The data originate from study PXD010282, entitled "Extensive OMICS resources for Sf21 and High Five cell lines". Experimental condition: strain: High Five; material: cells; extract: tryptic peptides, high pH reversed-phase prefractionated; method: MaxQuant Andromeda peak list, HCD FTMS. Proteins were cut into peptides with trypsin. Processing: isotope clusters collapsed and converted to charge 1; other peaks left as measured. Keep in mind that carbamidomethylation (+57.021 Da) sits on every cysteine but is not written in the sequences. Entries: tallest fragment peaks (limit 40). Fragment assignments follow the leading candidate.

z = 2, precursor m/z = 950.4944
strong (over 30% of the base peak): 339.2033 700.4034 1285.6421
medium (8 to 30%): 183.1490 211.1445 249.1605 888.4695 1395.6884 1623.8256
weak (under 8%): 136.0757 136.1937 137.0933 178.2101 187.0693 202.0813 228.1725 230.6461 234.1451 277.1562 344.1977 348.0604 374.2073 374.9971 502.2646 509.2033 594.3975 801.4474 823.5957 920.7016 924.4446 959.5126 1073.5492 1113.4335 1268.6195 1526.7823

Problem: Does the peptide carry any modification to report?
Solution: None to report.

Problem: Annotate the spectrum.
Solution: 234.1451 is y2, 700.4034 is y6, 801.4474 is y7, 888.4695 is y8, 959.5126 is y9, 1073.5492 is y10, 1285.6421 is y12, 1526.7823 is y14, 1623.8256 is y15, 277.1562 is b2, 374.2073 is b3, 344.1977 is y3-H2O, 1268.6195 is y12-NH3, 1395.6884 is y13-H2O, 924.4446 is b8-NH3, 249.1605 is a2, 183.1490 is int IP-CO, 211.1445 is int IP, 339.2033 is int PIQ, 136.0757 is immonium Y

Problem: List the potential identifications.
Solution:
  YIPIQPDNASTPIQQSK, very high, 99%